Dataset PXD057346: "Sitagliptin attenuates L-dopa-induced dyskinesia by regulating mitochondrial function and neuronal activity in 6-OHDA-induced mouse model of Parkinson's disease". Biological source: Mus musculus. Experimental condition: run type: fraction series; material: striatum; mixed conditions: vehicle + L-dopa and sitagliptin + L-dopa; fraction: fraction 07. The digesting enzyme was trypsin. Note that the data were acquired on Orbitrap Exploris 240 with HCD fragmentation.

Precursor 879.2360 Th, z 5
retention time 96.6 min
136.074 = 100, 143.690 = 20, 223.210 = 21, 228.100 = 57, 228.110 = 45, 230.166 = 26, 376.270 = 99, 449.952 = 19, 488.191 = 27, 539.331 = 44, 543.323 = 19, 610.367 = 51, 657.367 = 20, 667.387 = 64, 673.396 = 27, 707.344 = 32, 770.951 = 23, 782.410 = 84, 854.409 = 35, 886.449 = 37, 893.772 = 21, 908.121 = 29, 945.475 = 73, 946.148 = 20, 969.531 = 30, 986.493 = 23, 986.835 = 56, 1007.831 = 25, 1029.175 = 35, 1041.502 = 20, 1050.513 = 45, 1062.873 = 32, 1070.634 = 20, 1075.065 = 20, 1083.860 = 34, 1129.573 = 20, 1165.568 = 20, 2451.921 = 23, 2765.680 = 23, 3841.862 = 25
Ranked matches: {"(tmt)-EAINQGM(ox)DEELERDEK(tmt)VFLLGEEVAQYDGAYK(tmt)": 0.90}
Formula: C184[13C]12H306N43[15N]3O65S
Theoretical neutral mass: 4391.2087 Da
Precursor mass error: -14.8 ppm
Intensity explained: 43%
Bond coverage: 9 of 31
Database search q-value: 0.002
Neutral mass: 4391.144 Da
Matched peaks: imm(Y) at 136.074, intact tag at 230.166, y1 at 376.270, y2 at 539.331, b3 at 543.323, y3 at 610.367, b4 at 657.367, y4 at 667.387, y5 at 782.410, y6 at 945.475, b23^3+ at 1050.513